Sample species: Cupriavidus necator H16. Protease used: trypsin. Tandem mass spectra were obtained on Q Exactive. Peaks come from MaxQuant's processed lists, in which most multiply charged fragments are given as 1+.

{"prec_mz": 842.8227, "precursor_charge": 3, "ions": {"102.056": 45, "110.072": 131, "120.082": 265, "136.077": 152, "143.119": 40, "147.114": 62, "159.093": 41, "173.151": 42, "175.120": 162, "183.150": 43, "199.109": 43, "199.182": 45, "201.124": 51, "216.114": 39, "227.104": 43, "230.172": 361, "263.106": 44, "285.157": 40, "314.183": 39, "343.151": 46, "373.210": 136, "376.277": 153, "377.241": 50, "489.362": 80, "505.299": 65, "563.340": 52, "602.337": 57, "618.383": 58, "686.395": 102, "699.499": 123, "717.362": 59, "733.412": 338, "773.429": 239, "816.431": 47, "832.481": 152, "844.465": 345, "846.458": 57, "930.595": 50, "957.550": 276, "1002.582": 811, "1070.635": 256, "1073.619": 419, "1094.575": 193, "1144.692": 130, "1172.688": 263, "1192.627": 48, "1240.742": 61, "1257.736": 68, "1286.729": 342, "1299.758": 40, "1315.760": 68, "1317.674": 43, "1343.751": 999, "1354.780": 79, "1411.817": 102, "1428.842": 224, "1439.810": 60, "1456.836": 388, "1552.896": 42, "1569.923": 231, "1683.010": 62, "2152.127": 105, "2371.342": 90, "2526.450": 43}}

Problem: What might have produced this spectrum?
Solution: {"[+229.1629]-K[+229.1629]WNDAVNGILLASGGGALGVR": "99%"}

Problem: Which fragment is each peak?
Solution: 159.093 [W immonium] | 175.120 [y1] | 230.172 [tag ion] | 285.157 [internal AVN] | 314.183 [y3-NH3] | 686.395 [y8] | 773.429 [y9] | 844.465 [y10] | 957.550 [y11] | 1002.582 [b4] | 1070.635 [y12] | 1073.619 [b5] | 1144.692 [a6] | 1172.688 [b6] | 1240.742 [y14] | 1286.729 [b7] | 1315.760 [a8] | 1343.751 [b8] | 1354.780 [y15] | 1428.842 [a9] | 1439.810 [b9-NH3] | 1456.836 [b9] | 1552.896 [b10-NH3] | 1569.923 [b10] | 1683.010 [b11] | 2526.450 [prec]

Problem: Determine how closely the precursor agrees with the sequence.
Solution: Theoretical m/z 842.8234; mass error -0.8 ppm.